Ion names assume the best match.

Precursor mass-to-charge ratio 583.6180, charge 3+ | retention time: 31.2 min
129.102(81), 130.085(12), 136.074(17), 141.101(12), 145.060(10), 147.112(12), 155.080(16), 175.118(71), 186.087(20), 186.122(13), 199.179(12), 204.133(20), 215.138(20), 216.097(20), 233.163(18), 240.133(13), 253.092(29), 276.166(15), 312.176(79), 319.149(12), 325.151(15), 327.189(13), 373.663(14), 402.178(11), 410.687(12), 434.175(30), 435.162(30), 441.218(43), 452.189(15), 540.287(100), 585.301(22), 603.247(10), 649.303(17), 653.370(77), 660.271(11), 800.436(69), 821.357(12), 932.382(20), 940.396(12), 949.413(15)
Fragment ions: 175.118 [y_1 +R]; 312.176 [y_2 +H]; 441.218 [y_3 +E]; 540.287 [y_4 +V]; 653.370 [y_5 +L]; 327.189 [y_5++]; 800.436 [y_6 +F]; 452.189 [b_4]; 821.357 [b_9]; 949.413 [b_10 +Q]; 319.149 [b_3-H2O]; 434.175 [b_4-H2O]; 435.162 [b_4-NH3]; 603.247 [b_6-NH3]; 660.271 [b_7-NH3]; 373.663 [b_8-H2O++]; 402.178 [b_9-H2O++]; 932.382 [b_10-NH3]; 145.060 [internal-GS]; 186.087 [internal-GQ]; 216.097 [internal-AGS]; 253.092 [internal-HD]
Interpretation: QAHDPAGSGQFLVEHR (prob. 0.99)
Mods: none
Theoretical neutral mass: 1747.8390 Da
Mass error: -3.9 ppm
Bond coverage: 8 of 15
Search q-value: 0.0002
From protein: histidine kinase (NITMOv2_0173, A0A0K2G6N9)
Taxon: Nitrospira moscoviensis
Observed mass: 1747.832 Da

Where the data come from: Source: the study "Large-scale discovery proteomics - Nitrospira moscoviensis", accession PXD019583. The sample comes from Nitrospira moscoviensis. Sample conditions: run type: fraction series; strain: M-1; genome: NZ_CP011801.1; material: cells; medium: NOB mineral salts medium with nitrite; setting: membrane bioreactor, steady state; extract: soluble protein fraction, high pH reversed-phase fractionated; fraction: high pH fraction 3. The protease used was trypsin. Tandem mass spectra were obtained on Q Exactive.